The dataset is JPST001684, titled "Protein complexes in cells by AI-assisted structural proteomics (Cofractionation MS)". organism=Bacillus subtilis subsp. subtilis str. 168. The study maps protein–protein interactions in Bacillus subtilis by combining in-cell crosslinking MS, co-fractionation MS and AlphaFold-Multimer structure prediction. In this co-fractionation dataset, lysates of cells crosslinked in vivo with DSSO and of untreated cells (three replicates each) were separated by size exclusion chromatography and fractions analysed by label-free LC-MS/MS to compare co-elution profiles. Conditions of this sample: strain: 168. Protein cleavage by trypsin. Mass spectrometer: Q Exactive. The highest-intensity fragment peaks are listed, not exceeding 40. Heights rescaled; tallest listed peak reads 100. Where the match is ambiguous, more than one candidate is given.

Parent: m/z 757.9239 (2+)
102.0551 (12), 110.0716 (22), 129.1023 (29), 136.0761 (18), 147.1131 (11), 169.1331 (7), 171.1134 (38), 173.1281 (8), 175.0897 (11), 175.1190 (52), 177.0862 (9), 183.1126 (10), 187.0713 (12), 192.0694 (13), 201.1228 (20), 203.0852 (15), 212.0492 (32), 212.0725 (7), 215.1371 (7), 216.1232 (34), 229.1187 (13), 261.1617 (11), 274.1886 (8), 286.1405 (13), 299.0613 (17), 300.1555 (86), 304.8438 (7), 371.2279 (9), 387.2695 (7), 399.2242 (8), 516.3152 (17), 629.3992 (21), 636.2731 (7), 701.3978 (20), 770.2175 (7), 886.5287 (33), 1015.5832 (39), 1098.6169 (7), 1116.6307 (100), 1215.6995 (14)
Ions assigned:
175.1190: y1
274.1886: y2
387.2695: y3
516.3152: y4
629.3992: y5
886.5287: y7
1015.5832: y8
1116.6307: y9
1215.6995: y10
171.1134: b2
300.1555: b3
399.2242: b4
1098.6169: y9-H2O
371.2279: a4
173.1281: int(VT-CO)
183.1126: int(VT-H2O)
187.0713: int(GE)
201.1228: int(VT)
229.1187: int(EV)
286.1405: int(GEV)
102.0551: imm. E
Suggested sequence: LGEVTEEKLEIVR (0.99)
Modifications: none | Matched intensity: 65% | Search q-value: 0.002 | Protein: GMP synthase [glutamine-hydrolyzing] (guaA, P29727) | Location: 401-413 | Order taken from the database: L1-G2, E7-K8